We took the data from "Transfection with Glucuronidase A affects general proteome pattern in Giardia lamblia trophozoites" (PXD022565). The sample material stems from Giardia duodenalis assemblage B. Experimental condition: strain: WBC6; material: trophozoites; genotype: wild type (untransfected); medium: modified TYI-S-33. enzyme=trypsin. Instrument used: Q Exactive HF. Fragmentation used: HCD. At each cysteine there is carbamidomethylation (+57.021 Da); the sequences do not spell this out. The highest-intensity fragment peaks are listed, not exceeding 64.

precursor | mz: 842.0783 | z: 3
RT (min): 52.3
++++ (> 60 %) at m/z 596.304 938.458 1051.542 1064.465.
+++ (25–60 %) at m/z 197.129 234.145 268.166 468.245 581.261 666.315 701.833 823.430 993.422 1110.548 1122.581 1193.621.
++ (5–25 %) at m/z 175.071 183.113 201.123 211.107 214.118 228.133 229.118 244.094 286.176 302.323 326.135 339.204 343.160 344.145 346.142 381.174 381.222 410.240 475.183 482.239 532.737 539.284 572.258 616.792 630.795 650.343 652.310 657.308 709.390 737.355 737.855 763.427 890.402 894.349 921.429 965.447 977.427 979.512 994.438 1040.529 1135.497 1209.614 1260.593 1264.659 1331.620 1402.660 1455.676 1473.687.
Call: SSSSSFSSHVAPVAAALDNLGASFSK
Conf.: very strong
Alternatives: n/a
Elemental formula: C109H170N30O39 | Calculated monoisotopic mass: 2523.2241 Da | Precursor mass error: -4.4 ppm | Intensity explained: 77% | Measured neutral mass: 2523.213 Da
Explained peaks: y9 938.458, b11 1064.465, y6 596.304, y10 1051.542, b14^2 666.315, int(VAP) 268.166, y4 468.245, y8 823.430, y11 1122.581, b15^2 701.833, y2 234.145, int(PV) 197.129, b12^2 581.261, b10 993.422, y12 1193.621, y7 709.390, int(LD-CO) 201.123, b13 1260.593, y13 1264.659, b13^2 630.795, b14 1331.620, y5 539.284, b14-H2O^2 657.308, int(APVA) 339.204, b2 175.071, y9-NH3 921.429, b16 1473.687, b3-H2O 244.094, int(NL) 228.133, b16^2 13C 737.855, b16^2 737.355, int(LD) 229.118, b9 894.349, b15 1402.660, b11^2 532.737, b16-H2O 1455.676, int(PVAAA) 410.240, int(LDN) 343.160, int(AAA) 214.118, b12-H2O^2 572.258